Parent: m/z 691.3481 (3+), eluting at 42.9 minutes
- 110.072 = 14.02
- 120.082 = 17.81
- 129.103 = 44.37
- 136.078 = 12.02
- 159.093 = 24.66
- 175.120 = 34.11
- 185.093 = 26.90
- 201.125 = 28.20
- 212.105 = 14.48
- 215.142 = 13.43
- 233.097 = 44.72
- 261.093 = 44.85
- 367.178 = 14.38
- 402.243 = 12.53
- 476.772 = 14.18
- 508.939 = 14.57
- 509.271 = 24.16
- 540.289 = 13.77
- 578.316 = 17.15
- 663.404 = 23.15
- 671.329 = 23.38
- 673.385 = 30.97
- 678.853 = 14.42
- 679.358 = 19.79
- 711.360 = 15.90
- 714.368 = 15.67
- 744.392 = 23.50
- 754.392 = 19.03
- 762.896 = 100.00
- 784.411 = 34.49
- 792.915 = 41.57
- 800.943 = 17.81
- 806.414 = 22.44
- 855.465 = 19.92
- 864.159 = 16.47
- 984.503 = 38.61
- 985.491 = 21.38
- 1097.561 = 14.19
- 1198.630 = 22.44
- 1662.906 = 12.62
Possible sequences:
- EMVTSPAGTTIEALMHLDR: near certain, 99%
PTMs: none; Matched intensity: 58%; Cleavages seen: 13 of 18; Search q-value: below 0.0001; Protein: Pyrroline-5-carboxylate reductase (proC, A0A4P6HJ56); Protein positions: 225-243
Assigned peaks: 110.07 (imm(H)); 175.12 (y1); 185.09 (SP internal); 201.13 (VT internal); 215.14 (TI internal); 233.10 (a2); 261.09 (b2); 540.29 (y4); 671.33 (y5); 678.85 (y12²⁺); 679.36 (y12²⁺+i); 714.37 (y13²⁺); 754.39 (y14-NH3²⁺); 762.90 (y14²⁺); 784.41 (y6); 806.41 (y15²⁺); 855.47 (y7); 984.50 (y8); 1097.56 (y9); 1198.63 (y10)

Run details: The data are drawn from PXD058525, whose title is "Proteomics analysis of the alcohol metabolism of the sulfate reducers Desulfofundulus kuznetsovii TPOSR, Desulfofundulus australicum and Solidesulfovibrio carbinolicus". Experimental condition: material: cells; genotype: wild type; treatment: electron donor: methanol; dose: 20 mM; medium: sulfate basal medium with cobalt and vitamin B12; time: mid-exponential phase. Peptides were generated by digestion with trypsin. Acquired on Orbitrap Exploris 480 with HCD.